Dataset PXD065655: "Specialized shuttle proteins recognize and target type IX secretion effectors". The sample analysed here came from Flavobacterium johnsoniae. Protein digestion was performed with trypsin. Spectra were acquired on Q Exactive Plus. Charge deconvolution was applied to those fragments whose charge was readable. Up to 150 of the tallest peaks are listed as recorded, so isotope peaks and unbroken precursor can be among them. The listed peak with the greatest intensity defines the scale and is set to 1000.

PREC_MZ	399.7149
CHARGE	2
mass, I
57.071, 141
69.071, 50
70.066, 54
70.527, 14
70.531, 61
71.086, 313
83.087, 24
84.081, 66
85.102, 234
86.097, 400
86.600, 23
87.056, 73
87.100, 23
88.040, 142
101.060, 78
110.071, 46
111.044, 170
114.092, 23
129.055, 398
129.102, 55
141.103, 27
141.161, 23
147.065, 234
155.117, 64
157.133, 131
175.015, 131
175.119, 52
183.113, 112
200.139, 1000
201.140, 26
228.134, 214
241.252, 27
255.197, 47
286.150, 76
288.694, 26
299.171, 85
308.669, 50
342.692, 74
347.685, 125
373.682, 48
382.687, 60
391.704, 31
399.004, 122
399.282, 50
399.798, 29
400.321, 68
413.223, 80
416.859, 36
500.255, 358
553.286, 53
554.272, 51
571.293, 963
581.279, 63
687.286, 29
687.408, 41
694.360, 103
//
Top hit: NLASHTR
Reliability: 0.99
Calculated mass: 797.4144 Da | Precursor error: +1.1 ppm | Backbone bonds with an ion: 5 of 6 | Taxon: Flavobacterium johnsoniae | Order not shown by the fragments: H5-T6
Annotation: 175.119 y1 | 413.223 y3 | 500.255 y4 | 571.293 y5 | 286.150 y5++ | 342.692 y6++ | 228.134 b2 | 299.171 b3 | 553.286 y5-H2O | 554.272 y5-NH3 | 87.056 a1 | 200.139 a2 | 86.097 immonium L/I | 110.071 immonium H | 87.100 immonium L/I 13C | 201.140 a2 13C